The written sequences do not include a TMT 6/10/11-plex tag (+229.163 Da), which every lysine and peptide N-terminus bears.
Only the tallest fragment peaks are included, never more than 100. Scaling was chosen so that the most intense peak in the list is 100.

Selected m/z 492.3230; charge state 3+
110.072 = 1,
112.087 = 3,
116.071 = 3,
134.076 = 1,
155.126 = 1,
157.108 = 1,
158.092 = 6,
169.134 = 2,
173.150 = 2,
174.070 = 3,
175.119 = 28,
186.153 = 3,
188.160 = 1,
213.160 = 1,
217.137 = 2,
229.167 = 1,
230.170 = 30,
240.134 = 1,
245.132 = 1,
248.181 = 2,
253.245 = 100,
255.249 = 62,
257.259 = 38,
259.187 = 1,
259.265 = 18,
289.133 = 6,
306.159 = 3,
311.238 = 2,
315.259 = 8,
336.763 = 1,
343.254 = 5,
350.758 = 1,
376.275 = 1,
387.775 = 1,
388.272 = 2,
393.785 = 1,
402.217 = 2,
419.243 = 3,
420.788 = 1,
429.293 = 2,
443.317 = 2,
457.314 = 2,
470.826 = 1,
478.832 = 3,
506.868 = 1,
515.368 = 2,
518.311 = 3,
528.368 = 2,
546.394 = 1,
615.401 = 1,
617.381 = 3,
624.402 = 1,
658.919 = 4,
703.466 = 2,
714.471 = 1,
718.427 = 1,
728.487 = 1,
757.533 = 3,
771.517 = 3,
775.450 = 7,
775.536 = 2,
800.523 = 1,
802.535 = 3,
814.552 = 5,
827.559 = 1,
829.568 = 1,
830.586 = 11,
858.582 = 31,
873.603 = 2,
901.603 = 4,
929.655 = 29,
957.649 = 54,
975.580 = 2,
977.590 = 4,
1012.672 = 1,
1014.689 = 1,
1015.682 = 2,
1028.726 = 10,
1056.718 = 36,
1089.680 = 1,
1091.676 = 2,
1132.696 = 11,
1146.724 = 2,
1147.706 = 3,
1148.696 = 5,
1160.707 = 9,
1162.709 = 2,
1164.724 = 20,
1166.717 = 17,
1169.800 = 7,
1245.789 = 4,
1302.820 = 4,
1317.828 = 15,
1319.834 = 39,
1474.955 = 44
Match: IKGTVVLMR
P(correct): 99%
Formula: C61[13C]8H125N15[15N]2O15S | Error: +0.1 ppm | Measured neutral mass: 1473.947 Da
Fragment ions:
immonium R-NH3: 112.087
y1-H2O: 157.108
y1-NH3: 158.092
y1: 175.119
whole tag: 230.170
y2-NH3: 289.133
y2: 306.159
a1: 315.259
b1: 343.254
b2^2: 350.758
y3-NH3: 402.217
y3: 419.243
b4-H2O^2: 420.788
y4: 518.311
int(KGTV): 615.401
y5: 617.381
y6: 718.427
b3: 757.533
y7: 775.450
a4: 830.586
b4: 858.582
a5: 929.655
b5: 957.649
a6: 1028.726
b6: 1056.718
y8: 1132.696
b7: 1169.800
parent: 1474.955

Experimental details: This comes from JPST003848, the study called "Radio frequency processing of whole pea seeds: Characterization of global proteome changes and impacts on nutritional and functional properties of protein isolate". The biological material was derived from Lathyrus oleraceus subsp. oleraceus. Experimental condition: material: seed protein isolate. Proteins were subjected to digestion with trypsin. Acquired on Q Exactive.